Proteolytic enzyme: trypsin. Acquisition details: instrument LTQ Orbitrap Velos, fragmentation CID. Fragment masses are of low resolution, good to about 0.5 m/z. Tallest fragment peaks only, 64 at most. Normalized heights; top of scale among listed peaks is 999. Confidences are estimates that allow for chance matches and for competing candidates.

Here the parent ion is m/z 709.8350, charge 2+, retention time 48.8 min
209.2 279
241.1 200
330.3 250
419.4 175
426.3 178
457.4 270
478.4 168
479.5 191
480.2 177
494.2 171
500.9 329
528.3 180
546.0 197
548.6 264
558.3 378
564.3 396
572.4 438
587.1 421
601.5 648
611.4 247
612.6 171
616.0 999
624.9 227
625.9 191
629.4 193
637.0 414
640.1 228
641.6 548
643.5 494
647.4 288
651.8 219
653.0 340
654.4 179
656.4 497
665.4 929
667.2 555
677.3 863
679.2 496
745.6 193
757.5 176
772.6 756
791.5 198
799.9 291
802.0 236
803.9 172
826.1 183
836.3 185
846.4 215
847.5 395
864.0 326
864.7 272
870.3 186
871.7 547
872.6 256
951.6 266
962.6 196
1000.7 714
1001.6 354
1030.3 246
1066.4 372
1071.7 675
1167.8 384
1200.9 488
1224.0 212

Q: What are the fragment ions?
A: y3-H2O = 330.3 | y4 = 419.4 | b4 = 457.4 | b9++ = 500.9 | b5 = 572.4 | y6-H2O = 629.4 | b6 = 643.5 | y6 = 647.4 | y12++ = 653.0 | b7 = 772.6 | y8 = 847.5 | b8 = 871.7 | b8 13C = 872.6 | y9 = 962.6 | b9 = 1000.7 | b9 13C = 1001.6 | b10 = 1071.7

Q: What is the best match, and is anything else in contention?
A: NKITDAEVEAEEA (firm)

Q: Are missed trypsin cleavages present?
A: 1 left uncut: after K2.

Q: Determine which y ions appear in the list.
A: y4, y6, y8, y9 and y12.

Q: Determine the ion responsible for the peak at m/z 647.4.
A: It is y6 at m/z 647.4: the last 6 residues (VEAEEA), charge 1+.

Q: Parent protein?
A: Small ribosomal subunit protein eS24 (rps24e, A0A558GF31), residues 89 to 101.